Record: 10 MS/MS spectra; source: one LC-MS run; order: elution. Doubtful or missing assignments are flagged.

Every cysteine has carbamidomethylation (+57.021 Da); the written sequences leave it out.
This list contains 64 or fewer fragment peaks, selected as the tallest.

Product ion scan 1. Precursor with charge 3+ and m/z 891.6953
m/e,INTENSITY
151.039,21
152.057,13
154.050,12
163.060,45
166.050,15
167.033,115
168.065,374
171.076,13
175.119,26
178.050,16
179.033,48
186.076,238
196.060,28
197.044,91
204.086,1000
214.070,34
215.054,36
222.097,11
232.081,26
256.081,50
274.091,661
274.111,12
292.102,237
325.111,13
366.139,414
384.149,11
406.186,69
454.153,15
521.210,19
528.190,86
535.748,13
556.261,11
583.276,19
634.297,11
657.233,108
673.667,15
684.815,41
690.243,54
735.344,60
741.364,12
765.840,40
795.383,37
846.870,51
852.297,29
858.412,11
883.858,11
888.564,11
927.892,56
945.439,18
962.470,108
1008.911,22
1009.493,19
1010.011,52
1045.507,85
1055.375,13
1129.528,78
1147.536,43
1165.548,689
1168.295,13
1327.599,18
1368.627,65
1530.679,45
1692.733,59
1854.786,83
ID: N[Glycan:HexNAc3Hex5NeuAc1]ITLDCAR, 0.90
Modified residues: an N-glycan of composition HexNAc3Hex5NeuAc1 on N1 | Theoretical neutral mass: 2672.0628 Da | Mass error: +0.5 ppm | Bonds covered: 5 of 7 | Neutral mass: 2672.064 Da
Fragment matches: 204.086 HexNAc, 1165.548 Y1, 274.091 NeuAc-H2O, 366.139 HexHexNAc, 168.065 HexNAc-2H2O, 186.076 HexNAc-H2O, 292.102 NeuAc, 962.470 Y0, 657.233 HexHexNAcNeuAc, 528.190 Hex2HexNAc, 1854.786 Y5, 406.186 y3, 1368.627 Y2, 735.344 y6, 1692.733 Y4, 927.892 Y5(2+), 846.870 Y4(2+), 1530.679 Y3, 684.815 Y2(2+), 765.840 Y3(2+), 175.119 y1, 521.210 y4, 583.276 Y1(2+), 634.297 y5

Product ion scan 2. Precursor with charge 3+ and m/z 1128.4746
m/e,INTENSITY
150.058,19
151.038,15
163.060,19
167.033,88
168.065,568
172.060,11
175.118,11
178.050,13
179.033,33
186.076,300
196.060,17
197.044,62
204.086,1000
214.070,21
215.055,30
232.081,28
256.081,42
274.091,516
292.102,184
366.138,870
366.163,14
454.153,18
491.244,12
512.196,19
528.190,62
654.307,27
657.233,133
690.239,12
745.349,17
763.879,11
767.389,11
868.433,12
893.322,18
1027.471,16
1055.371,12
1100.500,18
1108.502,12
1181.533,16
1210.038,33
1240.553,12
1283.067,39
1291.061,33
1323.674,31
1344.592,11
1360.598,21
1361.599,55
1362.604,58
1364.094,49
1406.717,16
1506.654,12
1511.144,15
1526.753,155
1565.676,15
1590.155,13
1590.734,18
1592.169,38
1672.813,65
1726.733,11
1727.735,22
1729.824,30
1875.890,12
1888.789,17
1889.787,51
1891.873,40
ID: IVN[Glycan:HexNAc4Hex5Fuc1NeuAc1]ETLYENTK, 0.90
Modified residues: an N-glycan of composition HexNAc4Hex5Fuc1NeuAc1 on N3 | Theoretical neutral mass: 3382.4067 Da | Mass error: -1.4 ppm | Bonds covered: 4 of 10 | Neutral mass: 3382.402 Da
Fragment matches: 204.086 HexNAc, 366.138 HexHexNAc, 168.065 HexNAc-2H2O, 274.091 NeuAc-H2O, 186.076 HexNAc-H2O, 292.102 NeuAc, 1526.753 Y1, 657.233 HexHexNAcNeuAc, 1672.813 Y1+Fuc, 528.190 Hex2HexNAc, 1891.873 Y3, 1323.674 Y0, 1729.824 Y2, 654.307 y5, 512.196 HexHexNAcFuc, 1027.471 Y4(2+), 868.433 y7, 491.244 y4, 1108.502 Y5(2+), 1875.890 Y2+Fuc, 763.879 Y1(2+), 767.389 y6

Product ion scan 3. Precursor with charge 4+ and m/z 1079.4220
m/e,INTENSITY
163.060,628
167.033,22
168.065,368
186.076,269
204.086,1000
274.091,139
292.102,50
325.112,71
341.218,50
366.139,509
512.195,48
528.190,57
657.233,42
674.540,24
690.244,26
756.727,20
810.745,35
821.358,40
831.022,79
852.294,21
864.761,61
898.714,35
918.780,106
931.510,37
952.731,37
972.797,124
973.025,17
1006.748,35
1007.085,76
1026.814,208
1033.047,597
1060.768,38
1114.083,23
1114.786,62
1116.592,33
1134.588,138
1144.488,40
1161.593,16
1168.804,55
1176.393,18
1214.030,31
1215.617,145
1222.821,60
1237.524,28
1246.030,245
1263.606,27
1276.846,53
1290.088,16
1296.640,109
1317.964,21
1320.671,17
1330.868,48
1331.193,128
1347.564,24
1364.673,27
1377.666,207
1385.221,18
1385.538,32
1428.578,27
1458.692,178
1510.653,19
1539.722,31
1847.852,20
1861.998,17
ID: unidentified
Neutral mass: 4313.659 Da

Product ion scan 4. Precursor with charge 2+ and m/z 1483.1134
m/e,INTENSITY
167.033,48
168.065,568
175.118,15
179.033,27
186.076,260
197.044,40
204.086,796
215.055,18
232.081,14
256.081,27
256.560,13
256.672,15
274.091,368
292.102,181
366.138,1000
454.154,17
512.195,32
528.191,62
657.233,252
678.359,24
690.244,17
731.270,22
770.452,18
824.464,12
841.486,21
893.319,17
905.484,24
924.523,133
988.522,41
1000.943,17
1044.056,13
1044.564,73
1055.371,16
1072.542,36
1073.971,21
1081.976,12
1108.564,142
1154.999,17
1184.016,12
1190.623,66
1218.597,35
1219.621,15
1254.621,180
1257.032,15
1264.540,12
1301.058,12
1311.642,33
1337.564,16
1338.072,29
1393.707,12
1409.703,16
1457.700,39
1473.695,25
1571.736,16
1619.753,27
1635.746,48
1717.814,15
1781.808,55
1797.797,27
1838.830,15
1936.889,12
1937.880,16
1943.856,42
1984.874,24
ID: N[Glycan:HexNAc4Hex5Fuc1NeuAc1]ISVM[Oxidation]LGR, 0.90
Modified residues: an N-glycan of composition HexNAc4Hex5Fuc1NeuAc1 on N1 and oxidation on M5 | Theoretical neutral mass: 2964.2150 Da | Mass error: -0.9 ppm | Bonds covered: 2 of 7 | Neutral mass: 2964.212 Da
Fragment matches: 366.138 HexHexNAc, 204.086 HexNAc, 168.065 HexNAc-2H2O, 274.091 NeuAc-H2O, 186.076 HexNAc-H2O, 657.233 HexHexNAcNeuAc, 292.102 NeuAc, 1254.621 Y1+Fuc, 1108.564 Y1, 528.191 Hex2HexNAc, 1635.746 Y4, 1457.700 Y2+Fuc, 1311.642 Y2, 512.195 HexHexNAcFuc, 1797.797 Y5, 1473.695 Y3, 678.359 y6, 905.484 Y0, 175.118 y1

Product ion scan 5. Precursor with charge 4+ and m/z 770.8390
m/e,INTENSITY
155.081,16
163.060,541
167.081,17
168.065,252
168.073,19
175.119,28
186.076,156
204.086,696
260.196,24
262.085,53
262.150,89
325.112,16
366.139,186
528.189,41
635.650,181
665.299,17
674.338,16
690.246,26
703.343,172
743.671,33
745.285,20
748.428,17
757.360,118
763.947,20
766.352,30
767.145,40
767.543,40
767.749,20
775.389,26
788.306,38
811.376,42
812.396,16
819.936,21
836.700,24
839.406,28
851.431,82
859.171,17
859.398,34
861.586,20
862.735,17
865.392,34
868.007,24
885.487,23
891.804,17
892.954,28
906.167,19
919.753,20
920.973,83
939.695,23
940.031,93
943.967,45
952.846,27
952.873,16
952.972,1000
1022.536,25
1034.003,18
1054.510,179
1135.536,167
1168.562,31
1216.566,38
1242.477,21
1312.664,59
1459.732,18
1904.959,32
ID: YN[Glycan:HexNAc2Hex6]TSTLHHDIM[Oxidation]LLK, 0.90
Modified residues: an N-glycan of composition HexNAc2Hex6 on N2 and oxidation on M11 | Theoretical neutral mass: 3079.3313 Da | Mass error: -1.4 ppm | Bonds covered: 4 of 13 | Neutral mass: 3079.327 Da
Fragment matches: 952.972 Y1(2+), 204.086 HexNAc, 168.065 HexNAc-2H2O, 366.139 HexHexNAc, 635.650 Y1(3+), 1054.510 Y2(2+), 703.343 Y2(3+), 1135.536 Y3(2+), 186.076 HexNAc-H2O, 757.360 Y3(3+), 851.431 Y0(2+), 811.376 Y4(3+), 528.189 Hex2HexNAc, 1216.566 Y4(2+), 865.392 Y5(3+), 1904.959 Y1, 260.196 y2, 885.487 y7, 748.428 y6, 665.299 b11(2+)

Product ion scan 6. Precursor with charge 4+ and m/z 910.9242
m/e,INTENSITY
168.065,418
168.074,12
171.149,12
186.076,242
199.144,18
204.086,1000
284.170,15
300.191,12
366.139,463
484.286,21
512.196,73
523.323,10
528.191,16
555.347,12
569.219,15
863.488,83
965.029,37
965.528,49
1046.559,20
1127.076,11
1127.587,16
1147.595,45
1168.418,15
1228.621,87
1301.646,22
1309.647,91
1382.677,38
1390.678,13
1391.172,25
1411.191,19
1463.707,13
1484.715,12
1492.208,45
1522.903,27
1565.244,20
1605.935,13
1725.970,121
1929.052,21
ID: VVTVAALGTNISIHK carrying about 2118 Da of N-glycan of unsettled composition, 0.90
Neutral mass: 3639.668 Da
Fragment matches: 204.086 HexNAc, 366.139 HexHexNAc, 168.065 HexNAc-2H2O, 186.076 HexNAc-H2O, 1725.970 Y1, 863.488 Y1(2+), 512.196 HexHexNAcFuc, 965.528 y9-17, 965.029 Y2(2+), 1522.903 Y0, 484.286 y4, 1929.052 Y2, 199.144 b2, 1127.587 Y4(2+) isotope, 528.191 Hex2HexNAc, 284.170 y2, 171.149 a2, 300.191 b3, 1127.076 Y4(2+), 523.323 b6-18

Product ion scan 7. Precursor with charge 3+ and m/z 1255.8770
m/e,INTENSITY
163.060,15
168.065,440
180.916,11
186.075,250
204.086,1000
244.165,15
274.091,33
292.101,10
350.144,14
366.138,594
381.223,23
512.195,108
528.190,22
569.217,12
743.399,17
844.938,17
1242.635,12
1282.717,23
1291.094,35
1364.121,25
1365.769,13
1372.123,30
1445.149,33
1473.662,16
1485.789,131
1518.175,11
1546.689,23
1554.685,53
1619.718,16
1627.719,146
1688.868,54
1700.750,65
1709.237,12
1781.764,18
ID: AEFNITLIHPK carrying about 2483 Da of N-glycan of unsettled composition, 0.90
Neutral mass: 3764.609 Da
Fragment matches: 204.086 HexNAc, 366.138 HexHexNAc, 168.065 HexNAc-2H2O, 186.075 HexNAc-H2O, 1485.789 Y1, 512.195 HexHexNAcFuc, 1688.868 Y2, 381.223 y3, 1282.717 Y0, 528.190 Hex2HexNAc, 844.938 Y2(2+), 743.399 Y1(2+), 244.165 y2

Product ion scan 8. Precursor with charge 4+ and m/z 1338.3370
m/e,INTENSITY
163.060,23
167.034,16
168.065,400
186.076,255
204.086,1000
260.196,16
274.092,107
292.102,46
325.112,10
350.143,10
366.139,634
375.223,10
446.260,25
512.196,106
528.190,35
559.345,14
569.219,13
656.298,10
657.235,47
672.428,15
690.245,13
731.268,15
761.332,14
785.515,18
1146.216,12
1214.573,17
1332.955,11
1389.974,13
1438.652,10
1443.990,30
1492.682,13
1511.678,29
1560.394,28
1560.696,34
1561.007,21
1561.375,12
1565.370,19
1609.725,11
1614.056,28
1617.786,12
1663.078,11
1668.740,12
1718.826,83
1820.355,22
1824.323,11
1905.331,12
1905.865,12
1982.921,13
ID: VAENNQPM[Oxidation]NAHSNFTYDASNQVLLIADLK plus an N-glycan near 2117 Da; its composition is open, 0.90
Neutral mass: 5349.319 Da
Fragment matches: 204.086 HexNAc, 366.139 HexHexNAc, 168.065 HexNAc-2H2O, 186.076 HexNAc-H2O, 274.092 NeuAc-H2O, 1718.826 Y1(2+), 657.235 HexHexNAcNeuAc, 292.102 NeuAc, 528.190 Hex2HexNAc, 446.260 y4, 1820.355 Y2(2+), 785.515 y7, 260.196 y2, 672.428 y6, 559.345 y5, 1146.216 Y1(3+), 656.298 b6, 375.223 y3

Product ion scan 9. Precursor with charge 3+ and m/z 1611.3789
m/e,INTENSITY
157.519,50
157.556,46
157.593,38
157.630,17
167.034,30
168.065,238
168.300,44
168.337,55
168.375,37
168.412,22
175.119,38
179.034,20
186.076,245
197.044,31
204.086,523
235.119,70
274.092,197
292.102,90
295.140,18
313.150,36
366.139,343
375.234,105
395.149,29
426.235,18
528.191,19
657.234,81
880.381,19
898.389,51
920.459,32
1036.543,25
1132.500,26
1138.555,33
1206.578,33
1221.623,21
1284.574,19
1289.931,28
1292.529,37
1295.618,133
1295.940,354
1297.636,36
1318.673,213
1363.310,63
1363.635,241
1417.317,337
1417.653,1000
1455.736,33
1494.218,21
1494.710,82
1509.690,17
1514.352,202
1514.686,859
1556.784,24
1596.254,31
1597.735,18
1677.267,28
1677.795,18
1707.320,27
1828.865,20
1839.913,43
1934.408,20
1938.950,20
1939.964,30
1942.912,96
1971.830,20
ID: no reliable match
Neutral mass: 4831.115 Da

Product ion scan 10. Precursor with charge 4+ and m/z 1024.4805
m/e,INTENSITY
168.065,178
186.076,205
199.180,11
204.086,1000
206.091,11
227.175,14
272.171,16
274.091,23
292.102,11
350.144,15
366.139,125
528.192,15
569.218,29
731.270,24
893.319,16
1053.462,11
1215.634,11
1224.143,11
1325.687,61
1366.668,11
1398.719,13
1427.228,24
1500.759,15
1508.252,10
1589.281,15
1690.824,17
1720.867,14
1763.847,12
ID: none found
Neutral mass: 4093.893 Da

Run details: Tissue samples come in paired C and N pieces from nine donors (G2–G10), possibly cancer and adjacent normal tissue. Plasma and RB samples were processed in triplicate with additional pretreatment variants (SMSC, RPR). Protein cleavage by trypsin. Dissociation method: HCD.